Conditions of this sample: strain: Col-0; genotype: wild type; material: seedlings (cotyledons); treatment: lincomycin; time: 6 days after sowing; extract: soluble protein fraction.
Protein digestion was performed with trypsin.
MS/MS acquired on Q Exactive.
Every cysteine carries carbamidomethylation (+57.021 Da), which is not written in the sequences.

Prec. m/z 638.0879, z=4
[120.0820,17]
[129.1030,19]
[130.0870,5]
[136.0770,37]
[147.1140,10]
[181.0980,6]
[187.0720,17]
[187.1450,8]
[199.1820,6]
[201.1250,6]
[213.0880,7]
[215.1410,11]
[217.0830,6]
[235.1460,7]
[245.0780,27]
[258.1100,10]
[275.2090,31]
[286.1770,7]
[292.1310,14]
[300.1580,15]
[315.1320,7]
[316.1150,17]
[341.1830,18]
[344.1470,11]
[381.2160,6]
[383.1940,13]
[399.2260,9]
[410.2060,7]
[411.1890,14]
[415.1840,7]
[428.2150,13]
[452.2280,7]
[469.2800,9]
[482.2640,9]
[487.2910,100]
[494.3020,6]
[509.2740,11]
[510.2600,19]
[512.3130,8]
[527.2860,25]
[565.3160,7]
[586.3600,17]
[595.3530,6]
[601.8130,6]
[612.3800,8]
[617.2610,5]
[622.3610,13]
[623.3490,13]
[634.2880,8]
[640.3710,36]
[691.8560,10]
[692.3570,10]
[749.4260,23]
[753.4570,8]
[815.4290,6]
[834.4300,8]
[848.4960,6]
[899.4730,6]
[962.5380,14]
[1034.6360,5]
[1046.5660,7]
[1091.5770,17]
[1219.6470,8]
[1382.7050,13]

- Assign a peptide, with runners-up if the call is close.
  1. QEGLVLLADEVYQENVYVPDKK (confidence 99%)

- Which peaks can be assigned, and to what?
  129.10 y1-H2O
130.09 y1-NH3
136.08 immonium Y
147.11 y1
187.07 EG internal
213.09 PD internal
217.08 DE-CO internal
235.15 y4-H2O 2+
245.08 DE internal
258.11 b2
275.21 y2
292.13 YQ internal
300.16 EGL internal
315.13 b3
316.12 ADE internal
341.18 PDK internal
344.15 DEV internal
399.23 EGLV internal
410.21 b4-H2O
411.19 b4-NH3
415.18 ADEV internal
428.22 b4
469.28 y4-H2O
487.29 y4
509.27 b5-H2O
510.26 b5-NH3
527.29 b5
586.36 y5
601.81 y10-NH3 2+
612.38 a6
622.36 b6-H2O
623.35 b6-NH3
640.37 b6
691.86 y11 2+
692.36 y11 2+ iso1
749.43 y6
753.46 b7
848.50 y7
962.54 y8
1091.58 y9
1219.65 y10
1382.71 y11

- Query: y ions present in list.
  y1, y2, y4, y5, y6, y7, y8, y9, y10 and y11.

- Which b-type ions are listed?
  b2, b3, b4, b5, b6 and b7.